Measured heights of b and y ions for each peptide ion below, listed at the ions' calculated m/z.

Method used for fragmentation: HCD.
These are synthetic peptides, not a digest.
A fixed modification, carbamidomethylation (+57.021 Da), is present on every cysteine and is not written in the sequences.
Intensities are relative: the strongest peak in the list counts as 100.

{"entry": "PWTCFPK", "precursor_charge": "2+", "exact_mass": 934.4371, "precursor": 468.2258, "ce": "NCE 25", "ms2": [[147.113, 4, "y1"], [244.166, 29, "y2"], [284.139, 40, "b2"], [385.187, 5, "b3"], [391.234, 9, "y3"], [419.699, 2, "y6 2+"], [545.218, 5, "b4"], [551.265, 10, "y4"], [652.312, 100, "y5"], [692.286, 9, "b5"], [838.392, 85, "y6"]]}

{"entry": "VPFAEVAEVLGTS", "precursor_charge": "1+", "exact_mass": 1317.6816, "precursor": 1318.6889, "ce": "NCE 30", "ms2": [[197.128, 5, "b2"], [344.197, 6, "b3"], [415.234, 12, "b4"], [544.277, 90, "b5"], [643.345, 42, "b6"], [714.382, 30, "b7"], [843.425, 100, "b8"], [942.493, 37, "b9"], [1055.577, 5, "b10"]]}

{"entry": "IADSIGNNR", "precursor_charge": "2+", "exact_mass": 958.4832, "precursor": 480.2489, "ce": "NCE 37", "ms2": [[175.119, 18, "y1"], [185.128, 37, "b2"], [289.162, 5, "y2"], [300.155, 11, "b3"], [387.187, 5, "b4"], [403.205, 6, "y3"], [460.226, 83, "y4"], [573.310, 31, "y5"], [660.342, 92, "y6"], [775.369, 100, "y7"], [846.406, 76, "y8"]]}

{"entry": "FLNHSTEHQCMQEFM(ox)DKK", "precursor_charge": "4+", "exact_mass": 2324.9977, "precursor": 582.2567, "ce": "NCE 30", "ms2": [[138.108, 4, "y2 2+"], [147.113, 57, "y1"], [261.160, 25, "b2"], [275.208, 79, "y2"], [342.673, 21, "y5 2+"], [375.203, 7, "b3"], [390.235, 7, "y3"], [418.849, 11, "b10 3+"], [483.725, 11, "b8 2+"], [499.881, 7, "y11 3+"], [505.215, 7, "b12 3+"], [537.270, 39, "y4"], [547.754, 11, "b9 2+"], [627.770, 100, "b10 2+"], [651.275, 21, "y15 3+"], [684.339, 50, "y5"], [689.289, 54, "y16 3+"], [693.290, 50, "b11 2+"], [726.984, 7, "y17 3+"], [749.318, 7, "y11 2+"], [757.319, 50, "b12 2+"], [813.381, 46, "y6"], [813.839, 11, "y12 2+"], [821.840, 71, "b13 2+"], [829.384, 29, "b7"], [907.879, 21, "y14 2+"], [941.440, 11, "y7"]]}

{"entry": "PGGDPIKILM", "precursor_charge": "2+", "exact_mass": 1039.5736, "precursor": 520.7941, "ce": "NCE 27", "ms2": [[150.058, 29, "y1"], [155.081, 12, "b2"], [212.103, 7, "b3"], [263.142, 41, "y2"], [327.130, 100, "b4"], [333.184, 3, "b7 2+"], [376.226, 7, "y3"], [389.727, 60, "b8 2+"], [424.183, 4, "b5"], [446.269, 58, "b9 2+"], [504.321, 11, "y4"], [537.267, 32, "b6"], [617.405, 2, "y5"], [665.362, 36, "b7"], [714.458, 59, "y6"], [778.446, 40, "b8"], [829.485, 2, "y7"], [886.507, 8, "y8"], [891.530, 27, "b9"], [943.528, 27, "y9"]]}

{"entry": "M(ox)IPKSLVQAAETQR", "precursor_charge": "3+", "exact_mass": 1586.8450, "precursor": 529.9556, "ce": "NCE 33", "ms2": [[175.119, 26, "y1"], [261.127, 29, "b2"], [302.656, 1, "y5 2+"], [303.178, 7, "y2"], [343.699, 4, "b6 2+"], [358.180, 1, "b3"], [404.225, 37, "y3"], [457.262, 5, "b8 2+"], [486.274, 3, "b4"], [492.781, 3, "b9 2+"], [533.268, 52, "y4"], [573.307, 4, "b5"], [592.821, 4, "b11 2+"], [604.305, 81, "y5"], [615.844, 8, "y11 2+"], [664.370, 47, "y12 2+"], [675.342, 100, "y6"], [686.391, 22, "b6"], [785.459, 12, "b7"], [803.401, 51, "y7"], [902.469, 10, "y8"], [1015.553, 4, "y9"], [1102.585, 18, "y10"]]}